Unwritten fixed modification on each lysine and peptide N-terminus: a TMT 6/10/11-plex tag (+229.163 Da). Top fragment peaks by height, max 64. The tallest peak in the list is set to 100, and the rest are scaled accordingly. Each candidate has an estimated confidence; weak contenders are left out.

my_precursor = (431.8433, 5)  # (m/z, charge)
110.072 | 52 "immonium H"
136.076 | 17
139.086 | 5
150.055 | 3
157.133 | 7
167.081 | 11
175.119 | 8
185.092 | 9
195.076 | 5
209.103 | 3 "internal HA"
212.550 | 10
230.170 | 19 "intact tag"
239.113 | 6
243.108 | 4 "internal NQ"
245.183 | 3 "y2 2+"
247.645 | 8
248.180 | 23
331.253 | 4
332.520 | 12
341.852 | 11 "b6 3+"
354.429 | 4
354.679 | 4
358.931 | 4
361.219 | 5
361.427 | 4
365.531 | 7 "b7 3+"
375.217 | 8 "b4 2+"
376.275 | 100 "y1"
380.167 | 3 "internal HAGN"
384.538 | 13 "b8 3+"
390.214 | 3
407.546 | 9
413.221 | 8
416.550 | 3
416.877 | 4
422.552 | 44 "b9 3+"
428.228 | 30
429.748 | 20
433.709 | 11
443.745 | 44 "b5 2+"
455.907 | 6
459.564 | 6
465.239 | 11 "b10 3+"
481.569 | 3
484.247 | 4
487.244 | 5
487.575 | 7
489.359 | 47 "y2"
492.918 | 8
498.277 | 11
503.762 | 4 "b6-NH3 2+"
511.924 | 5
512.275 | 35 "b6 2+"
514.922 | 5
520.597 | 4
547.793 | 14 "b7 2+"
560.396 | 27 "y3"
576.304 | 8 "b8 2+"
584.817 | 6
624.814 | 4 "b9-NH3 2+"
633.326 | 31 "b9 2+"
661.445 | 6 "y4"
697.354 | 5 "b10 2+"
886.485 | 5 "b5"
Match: ERPHHHAGNQTTALK
Probability correct: 99%
Modifications: only the fixed ones; Elemental formula: C87[13C]8H153N29[15N]2O26; Calculated monoisotopic mass: 2154.1812 Da; Precursor error: -0.5 ppm; Intensity explained: 63%; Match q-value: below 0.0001; From protein: Nebulin (NEB, F6U1P4); Observed mass: 2154.180 Da

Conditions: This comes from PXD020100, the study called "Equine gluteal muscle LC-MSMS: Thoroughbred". Source species: Equus caballus. The digestion used trypsin. MS instrument: Q Exactive HF.